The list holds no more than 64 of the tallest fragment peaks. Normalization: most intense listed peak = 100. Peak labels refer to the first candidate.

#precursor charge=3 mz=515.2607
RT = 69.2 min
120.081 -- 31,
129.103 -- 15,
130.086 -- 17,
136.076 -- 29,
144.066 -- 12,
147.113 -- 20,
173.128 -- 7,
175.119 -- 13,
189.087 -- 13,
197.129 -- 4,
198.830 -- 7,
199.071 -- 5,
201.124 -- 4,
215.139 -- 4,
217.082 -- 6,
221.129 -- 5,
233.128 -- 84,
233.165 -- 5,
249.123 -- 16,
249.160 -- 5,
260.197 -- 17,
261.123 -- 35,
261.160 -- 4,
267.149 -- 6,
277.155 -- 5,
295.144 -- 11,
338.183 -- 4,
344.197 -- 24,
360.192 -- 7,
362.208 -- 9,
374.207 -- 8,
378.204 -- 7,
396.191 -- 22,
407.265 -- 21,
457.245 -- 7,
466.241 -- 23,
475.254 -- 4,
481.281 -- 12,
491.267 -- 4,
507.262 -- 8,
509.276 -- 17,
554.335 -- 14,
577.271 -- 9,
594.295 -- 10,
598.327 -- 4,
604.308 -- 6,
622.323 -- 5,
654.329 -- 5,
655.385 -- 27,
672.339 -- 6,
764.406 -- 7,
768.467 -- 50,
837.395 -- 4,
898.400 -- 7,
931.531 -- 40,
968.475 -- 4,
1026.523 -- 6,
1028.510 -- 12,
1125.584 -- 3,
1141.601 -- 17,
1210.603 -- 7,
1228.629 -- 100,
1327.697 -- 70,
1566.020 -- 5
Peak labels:
136.08 → imm. Y
175.12 → y1
189.09 → a2
199.07 → b2-H2O
217.08 → b2
338.18 → y2
466.24 → y4
577.27 → y5-NH3
594.30 → y5
764.41 → y7
837.40 → b8
898.40 → y8-NH3
1028.51 → y9
1141.60 → y10
1228.63 → y11
1327.70 → y12
Possible sequences:
* DTVSLLEGLQGAYR with a sodium ion in place of a proton (+21.982 Da) (unlocalised) (prob. 0.90)
Precursor neutral mass: 1542.760 Da

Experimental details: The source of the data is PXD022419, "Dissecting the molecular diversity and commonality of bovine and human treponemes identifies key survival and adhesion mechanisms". Sample details: organism: Treponema phagedenis; material: cell pellet. Proteins were proteolysed with trypsin. The instrument was Q Exactive.